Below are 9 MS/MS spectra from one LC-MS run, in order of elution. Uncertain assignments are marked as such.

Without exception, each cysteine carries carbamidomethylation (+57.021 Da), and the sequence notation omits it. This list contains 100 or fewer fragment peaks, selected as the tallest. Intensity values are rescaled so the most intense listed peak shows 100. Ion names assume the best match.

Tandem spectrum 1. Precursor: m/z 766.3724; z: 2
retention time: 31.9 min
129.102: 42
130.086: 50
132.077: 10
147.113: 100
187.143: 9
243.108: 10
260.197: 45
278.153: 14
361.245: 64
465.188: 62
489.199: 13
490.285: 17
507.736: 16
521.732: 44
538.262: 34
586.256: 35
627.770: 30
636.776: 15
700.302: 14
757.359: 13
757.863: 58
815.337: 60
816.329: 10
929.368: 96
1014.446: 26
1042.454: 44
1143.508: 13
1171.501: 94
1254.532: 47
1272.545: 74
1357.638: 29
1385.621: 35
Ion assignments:
- y1, 147.113
- b8, 929.368
- b10, 1171.501
- b11, 1272.545
- y3, 361.245
- b8++, 465.188
- b7, 815.337
- prec-NH3++, 757.863
- y1-NH3, 130.086
- b11-H2O, 1254.532
- y2, 260.197
- b9, 1042.454
- b9++, 521.732
- y1-H2O, 129.102
- b10++, 586.256
- b12, 1385.621
- b11-H2O++, 627.770
- a12, 1357.638
- y4, 490.285
- b11++, 636.776
- b6, 700.302
- a10, 1143.508
- prec-H2O++, 757.359
- b2, 243.108
Candidate peptides:
1) NQGREDDNIETIK (very strong)
Mods: none; Mass error: +1.8 ppm; Share of listed intensity explained: 89%; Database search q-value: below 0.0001

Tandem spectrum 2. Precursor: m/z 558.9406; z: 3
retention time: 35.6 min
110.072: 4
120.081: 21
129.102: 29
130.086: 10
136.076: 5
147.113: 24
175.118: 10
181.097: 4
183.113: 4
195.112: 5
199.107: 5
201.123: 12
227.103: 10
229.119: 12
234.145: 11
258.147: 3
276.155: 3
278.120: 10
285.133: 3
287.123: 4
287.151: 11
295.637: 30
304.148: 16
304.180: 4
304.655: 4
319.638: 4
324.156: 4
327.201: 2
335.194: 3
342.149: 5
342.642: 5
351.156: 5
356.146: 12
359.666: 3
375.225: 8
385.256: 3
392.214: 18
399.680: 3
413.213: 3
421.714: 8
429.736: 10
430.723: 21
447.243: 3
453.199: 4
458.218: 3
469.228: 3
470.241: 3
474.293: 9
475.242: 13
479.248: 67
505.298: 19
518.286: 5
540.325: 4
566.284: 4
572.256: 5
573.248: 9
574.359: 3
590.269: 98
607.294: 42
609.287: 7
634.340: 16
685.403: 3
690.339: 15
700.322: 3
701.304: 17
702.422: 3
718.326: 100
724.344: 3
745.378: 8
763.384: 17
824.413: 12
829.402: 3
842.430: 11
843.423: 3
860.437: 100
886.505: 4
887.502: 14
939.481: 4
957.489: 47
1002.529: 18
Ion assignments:
- y8, 860.437
- b6, 718.326
- b5, 590.269
- y9++, 479.248
- y9, 957.489
- b5++, 295.637
- y1-H2O, 129.102
- y1, 147.113
- y8++, 430.723
- immonium F, 120.081
- y5, 505.298
- y4, 392.214
- b6-NH3, 701.304
- y7, 763.384
- y6, 634.340
- b4, 475.242
- int. PEE, 356.146
- b4-H2O++, 229.119
- y8-H2O, 842.430
- y2, 234.145
- b2-NH3, 287.151
- int. PE, 227.103
- y1-NH3, 130.086
- y7-H2O, 745.378
- y8-H2O++, 421.714
- b6-NH3++, 351.156
- b5-H2O, 572.256
- int. PE-CO, 199.107
- int. PP, 195.112
- b5-NH3++, 287.123
- int. PPEEL, 566.284
- y9-H2O, 939.481
- b2, 304.180
- int. PPE, 324.156
- int. PPEE, 453.199
- b4-NH3, 458.218
- int. PEEL, 469.228
- b6++, 359.666
- y3, 335.194
- b7-NH3++, 399.680
- a4, 447.243
- y9-H2O++, 470.241
- b6-H2O, 700.322
Candidate peptides:
1) FRGNDQPPEELGTSK (very strong)
Mods: none; Mass error: -0.6 ppm; Share of listed intensity explained: 74%; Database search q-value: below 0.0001

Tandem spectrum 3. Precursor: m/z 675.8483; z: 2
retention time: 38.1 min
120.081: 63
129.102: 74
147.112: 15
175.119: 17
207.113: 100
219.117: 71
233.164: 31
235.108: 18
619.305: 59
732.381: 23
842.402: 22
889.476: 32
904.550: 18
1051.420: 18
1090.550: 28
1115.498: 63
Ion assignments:
- y1-H2O, 129.102
- immonium F, 120.081
- b5, 619.305
- a2, 233.164
- y9, 1090.550
- b6, 732.381
- y1, 147.112
Candidate peptides:
1) IFDDKISEQQK (strong)
Mods: none; Mass error: -0.5 ppm; Share of listed intensity explained: 45%; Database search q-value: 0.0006

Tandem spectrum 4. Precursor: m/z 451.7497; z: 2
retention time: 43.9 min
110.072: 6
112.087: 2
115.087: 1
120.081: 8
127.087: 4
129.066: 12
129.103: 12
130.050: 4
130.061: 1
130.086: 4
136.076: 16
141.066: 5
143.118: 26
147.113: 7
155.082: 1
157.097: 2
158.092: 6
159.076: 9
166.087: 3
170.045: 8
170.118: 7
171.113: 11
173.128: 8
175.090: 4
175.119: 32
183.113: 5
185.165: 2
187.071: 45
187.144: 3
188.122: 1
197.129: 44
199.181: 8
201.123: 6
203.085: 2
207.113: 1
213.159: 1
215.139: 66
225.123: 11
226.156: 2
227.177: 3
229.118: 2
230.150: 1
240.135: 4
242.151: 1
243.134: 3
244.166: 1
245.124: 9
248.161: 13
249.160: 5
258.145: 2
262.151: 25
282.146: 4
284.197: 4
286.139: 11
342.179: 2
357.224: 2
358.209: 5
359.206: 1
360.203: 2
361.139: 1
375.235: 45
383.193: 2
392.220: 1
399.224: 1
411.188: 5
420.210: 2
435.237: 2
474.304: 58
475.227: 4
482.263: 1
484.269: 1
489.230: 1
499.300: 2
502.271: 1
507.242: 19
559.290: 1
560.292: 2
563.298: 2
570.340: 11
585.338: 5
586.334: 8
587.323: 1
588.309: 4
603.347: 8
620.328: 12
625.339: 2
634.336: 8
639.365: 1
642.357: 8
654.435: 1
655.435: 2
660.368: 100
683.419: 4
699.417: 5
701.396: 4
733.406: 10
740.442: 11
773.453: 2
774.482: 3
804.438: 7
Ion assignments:
- y6, 660.368
- a2, 215.139
- y4, 474.304
- y3, 375.235
- int. GE, 187.071
- y1, 175.119
- int. IG-CO, 143.118
- y2, 262.151
- b2-H2O, 225.123
- int. IG, 171.113
- int. GEV, 286.139
- int. GE-CO, 159.076
- y2-NH3, 245.124
- y5, 603.347
- int. LS-CO, 173.128
- y6-H2O, 642.357
- int. LS, 201.123
- y1-NH3, 158.092
- b4-H2O, 411.188
- y5-H2O, 585.338
- int. LS-H2O, 183.113
- y3-NH3, 358.209
- b3-H2O, 282.146
- b2, 243.134
- int. VL-CO, 185.165
- y3-H2O, 357.224
- int. EV, 229.118
- y7, 773.453
- immonium R-NH3, 112.087
- int. VL, 213.159
- int. IGEV, 399.224
Candidate peptides:
1) EIGEVLSR (very strong)
Mods: none; Mass error: -2.3 ppm; Share of listed intensity explained: 60%; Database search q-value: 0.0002

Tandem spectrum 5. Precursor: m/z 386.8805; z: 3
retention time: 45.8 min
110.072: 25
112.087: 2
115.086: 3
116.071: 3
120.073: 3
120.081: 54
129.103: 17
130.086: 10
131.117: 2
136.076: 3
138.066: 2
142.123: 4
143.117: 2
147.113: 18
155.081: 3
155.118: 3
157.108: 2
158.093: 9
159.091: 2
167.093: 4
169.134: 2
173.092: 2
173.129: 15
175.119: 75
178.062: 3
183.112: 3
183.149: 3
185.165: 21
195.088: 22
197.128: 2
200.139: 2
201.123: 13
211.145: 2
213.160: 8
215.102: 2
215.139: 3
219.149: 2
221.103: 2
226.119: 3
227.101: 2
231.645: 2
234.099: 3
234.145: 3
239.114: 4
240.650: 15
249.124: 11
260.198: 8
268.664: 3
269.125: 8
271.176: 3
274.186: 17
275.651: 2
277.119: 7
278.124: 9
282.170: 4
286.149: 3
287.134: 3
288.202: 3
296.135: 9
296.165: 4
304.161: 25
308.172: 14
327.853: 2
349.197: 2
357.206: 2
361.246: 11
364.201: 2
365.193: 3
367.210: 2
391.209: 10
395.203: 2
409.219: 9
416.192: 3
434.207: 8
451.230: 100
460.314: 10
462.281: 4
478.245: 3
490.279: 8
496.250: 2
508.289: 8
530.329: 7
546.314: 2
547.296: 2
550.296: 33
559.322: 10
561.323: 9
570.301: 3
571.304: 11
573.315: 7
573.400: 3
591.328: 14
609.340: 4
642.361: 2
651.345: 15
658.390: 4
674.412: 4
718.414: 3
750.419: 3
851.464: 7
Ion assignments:
- y3, 451.230
- y1, 175.119
- immonium F, 120.081
- y4, 550.296
- y2, 304.161
- immonium H, 110.072
- int. GH, 195.088
- y5, 651.345
- int. TV-CO, 173.129
- b6-H2O, 591.328
- b3, 308.172
- int. TV, 201.123
- int. FE-CO, 249.124
- b4-H2O, 391.209
- b4, 409.219
- y1-NH3, 158.093
- int. GHT-H2O, 278.124
- int. GHT, 296.135
- y3-NH3, 434.207
- b5, 508.289
- b5-H2O, 490.279
- y7, 851.464
- int. FE, 277.119
- int. HT, 239.114
- int. GH-CO, 167.093
- b6-H2O++, 296.165
- b6, 609.340
- y3++, 226.119
- y2-NH3, 287.134
- int. TV-H2O, 183.112
- y6, 750.419
- y2-H2O, 286.149
- a2, 143.117
- int. GHTV, 395.203
- y1-H2O, 157.108
- immonium R-NH3, 112.087
- y4++, 275.651
- int. HT-H2O, 221.103
Candidate peptides:
1) LGHTVTVFER (very strong)
Mods: none; Mass error: +0.3 ppm; Share of listed intensity explained: 64%; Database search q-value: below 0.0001

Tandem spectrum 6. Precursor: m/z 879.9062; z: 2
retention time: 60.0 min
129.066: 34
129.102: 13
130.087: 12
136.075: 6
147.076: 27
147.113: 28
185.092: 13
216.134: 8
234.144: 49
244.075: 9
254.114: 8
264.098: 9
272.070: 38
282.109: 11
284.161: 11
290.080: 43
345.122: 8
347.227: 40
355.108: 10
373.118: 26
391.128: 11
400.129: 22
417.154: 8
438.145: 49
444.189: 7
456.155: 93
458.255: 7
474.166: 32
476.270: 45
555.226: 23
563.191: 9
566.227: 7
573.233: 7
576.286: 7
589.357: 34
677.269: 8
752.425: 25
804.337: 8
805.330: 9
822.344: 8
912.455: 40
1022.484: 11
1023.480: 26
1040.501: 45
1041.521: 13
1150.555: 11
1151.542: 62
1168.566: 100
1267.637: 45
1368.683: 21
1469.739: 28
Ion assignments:
- y9, 1168.566
- y9-NH3, 1151.542
- y2, 234.144
- y8, 1040.501
- y10, 1267.637
- y4, 476.270
- b2, 290.080
- y3, 347.227
- y7, 912.455
- b2-H2O, 272.070
- y5, 589.357
- b4-H2O, 474.166
- y12, 1469.739
- y1, 147.113
- y8-NH3, 1023.480
- b3-H2O, 373.118
- y6, 752.425
- y11, 1368.683
- y1-H2O, 129.102
- y1-NH3, 130.087
- y9-H2O, 1150.555
- y8-H2O, 1022.484
- b3, 391.128
- int. QQC, 417.154
- y2-H2O, 216.134
- y4-H2O, 458.255
- b5-H2O, 573.233
- int. CYLE, 566.227
- immonium Y, 136.075
Candidate peptides:
1) ECTTVQQCYLELSK (very strong)
Mods: only the fixed ones; Mass error: +0.8 ppm; Share of listed intensity explained: 68%; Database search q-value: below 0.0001

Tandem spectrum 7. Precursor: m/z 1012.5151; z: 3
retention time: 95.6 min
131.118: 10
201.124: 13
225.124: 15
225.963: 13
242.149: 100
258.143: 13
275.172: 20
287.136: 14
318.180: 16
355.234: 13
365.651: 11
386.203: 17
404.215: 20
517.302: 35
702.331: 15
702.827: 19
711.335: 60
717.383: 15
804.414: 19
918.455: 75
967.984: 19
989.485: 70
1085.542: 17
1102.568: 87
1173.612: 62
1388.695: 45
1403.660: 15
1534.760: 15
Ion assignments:
- b2, 242.149
- y10, 1102.568
- y8, 918.455
- y9, 989.485
- y11, 1173.612
- b13++, 711.335
- y13, 1388.695
- y4, 517.302
- y3, 404.215
- y2, 275.172
- b13-NH3++, 702.827
- y7, 804.414
- y10-NH3, 1085.542
- y3-H2O, 386.203
- b14, 1534.760
- b13-H2O++, 702.331
- b13-H2O, 1403.660
- b2-NH3, 225.124
- y6, 717.383
- int. SQA, 287.136
- y2-NH3, 258.143
- b3, 355.234
- int. LS, 201.124
Candidate peptides:
1) LQLSDDKFSNADSLLSQALANSAELEQK (very strong)
Mods: none; Mass error: +4.6 ppm; Share of listed intensity explained: 92%; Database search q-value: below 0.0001

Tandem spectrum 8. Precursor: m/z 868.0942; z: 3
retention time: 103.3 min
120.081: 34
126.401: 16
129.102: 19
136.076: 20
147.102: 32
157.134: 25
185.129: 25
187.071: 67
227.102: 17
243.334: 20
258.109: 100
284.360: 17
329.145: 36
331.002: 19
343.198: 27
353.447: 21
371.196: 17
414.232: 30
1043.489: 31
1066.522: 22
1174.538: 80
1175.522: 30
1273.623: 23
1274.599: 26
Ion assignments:
- b3, 258.109
- y11, 1174.538
- b2, 187.071
- y10, 1043.489
- a4, 343.198
- int. AI, 185.129
- int. AI-CO, 157.134
- y12, 1273.623
- y1-H2O, 129.102
- b4, 371.196
Candidate peptides:
1) GEAIALGIAEMTTAVMGTCDHGVVAK (weak)

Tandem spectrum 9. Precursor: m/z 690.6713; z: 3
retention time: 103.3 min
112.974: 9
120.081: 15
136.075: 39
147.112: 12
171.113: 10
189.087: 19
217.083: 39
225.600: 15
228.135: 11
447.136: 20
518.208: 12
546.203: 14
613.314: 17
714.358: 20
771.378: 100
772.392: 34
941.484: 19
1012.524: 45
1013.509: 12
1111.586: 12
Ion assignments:
- y7, 771.378
- y10, 1012.524
- immonium Y, 136.075
- b2, 217.083
- y6, 714.358
- b4, 447.136
- a2, 189.087
- y9, 941.484
- y5, 613.314
- immonium F, 120.081
- b5, 546.203
- a5, 518.208
- y11, 1111.586
- int. IN, 228.135
- int. VA, 171.113
Candidate peptides:
1) DTDDVINSVVAGLGTGAFYR (strong)
Mods: none; Mass error: -7.0 ppm; Share of listed intensity explained: 83%; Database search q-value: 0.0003

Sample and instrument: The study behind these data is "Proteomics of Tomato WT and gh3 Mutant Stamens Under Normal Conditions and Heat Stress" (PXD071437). The material is from Solanum lycopersicum. Proteomes of tomato Micro-Tom wild type and gh3 mutant stamens are compared. Stamens from 10 mm buds were sampled under normal conditions and after 5 days of heat stress. The design tests genotype and heat effects. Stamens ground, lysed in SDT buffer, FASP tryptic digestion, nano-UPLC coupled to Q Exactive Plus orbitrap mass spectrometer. The sample: strain: Micro-Tom; material: stamens from 10 mm floral buds. Cleavage enzyme: trypsin.